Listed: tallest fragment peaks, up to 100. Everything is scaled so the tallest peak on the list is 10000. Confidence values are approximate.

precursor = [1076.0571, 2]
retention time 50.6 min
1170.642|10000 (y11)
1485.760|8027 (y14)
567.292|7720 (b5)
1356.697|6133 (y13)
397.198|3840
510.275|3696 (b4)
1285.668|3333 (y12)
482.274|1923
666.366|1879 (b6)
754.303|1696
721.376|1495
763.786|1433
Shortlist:
  (pyro)-QVWLGVEADPLAQSDDLLAK (0.90)
Modified residues: cyclisation to pyroglutamate on the N-terminus
Theoretical neutral mass: 2150.0895 Da
Precursor mass error: +4.7 ppm
Intensity explained: 80%
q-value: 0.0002
Order taken from the database: Q1-L4, P10-K20

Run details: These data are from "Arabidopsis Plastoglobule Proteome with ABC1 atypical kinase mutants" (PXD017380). The sample was taken from Arabidopsis thaliana. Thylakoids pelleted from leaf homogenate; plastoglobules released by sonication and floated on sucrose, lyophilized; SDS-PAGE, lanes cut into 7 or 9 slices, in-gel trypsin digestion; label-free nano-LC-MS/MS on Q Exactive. The sample: strain: Col-0; time: 2.5 weeks growth; medium: soil, 16 hour photoperiod. Protein digestion was performed with trypsin. The instrument used was Q Exactive.